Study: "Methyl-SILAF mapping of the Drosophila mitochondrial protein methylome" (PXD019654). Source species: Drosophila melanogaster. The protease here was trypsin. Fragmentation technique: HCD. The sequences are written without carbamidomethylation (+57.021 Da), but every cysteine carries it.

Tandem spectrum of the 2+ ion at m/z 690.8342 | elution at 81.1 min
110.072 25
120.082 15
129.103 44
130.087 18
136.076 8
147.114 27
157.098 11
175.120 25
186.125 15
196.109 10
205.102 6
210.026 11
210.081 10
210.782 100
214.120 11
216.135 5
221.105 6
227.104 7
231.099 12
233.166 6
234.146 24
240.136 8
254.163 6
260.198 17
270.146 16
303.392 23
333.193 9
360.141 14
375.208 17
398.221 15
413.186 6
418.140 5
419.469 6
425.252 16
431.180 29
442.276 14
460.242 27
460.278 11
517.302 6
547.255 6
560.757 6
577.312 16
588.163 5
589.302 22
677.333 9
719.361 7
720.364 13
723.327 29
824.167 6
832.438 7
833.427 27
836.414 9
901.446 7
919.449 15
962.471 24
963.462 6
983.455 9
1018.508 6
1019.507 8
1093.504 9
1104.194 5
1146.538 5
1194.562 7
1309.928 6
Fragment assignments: 129.103 (y1-H2O), 147.114 (y1), 833.427 (y7), 962.471 (y8), 130.087 (y1-NH3), 260.198 (y2), 270.146 (b3-H2O), 677.333 (y5), 1093.504 (y9), 1194.562 (y10), 517.302 (y4), 547.255 (y9++)
Leading candidate: VSTMEGVCEQLK 99%
Elemental formula: C56H97N15O21S2 | Calculated mass: 1379.6425 Da | Precursor error: +8.2 ppm | Share of listed intensity explained: 23% | Bond coverage: 8 of 11 | Source protein: GH17475p (Dmel\CG7778, Q9VLN8) | Observed mass: 1379.654 Da | Order taken from the database: V1-S2, G6-V7, E9-Q10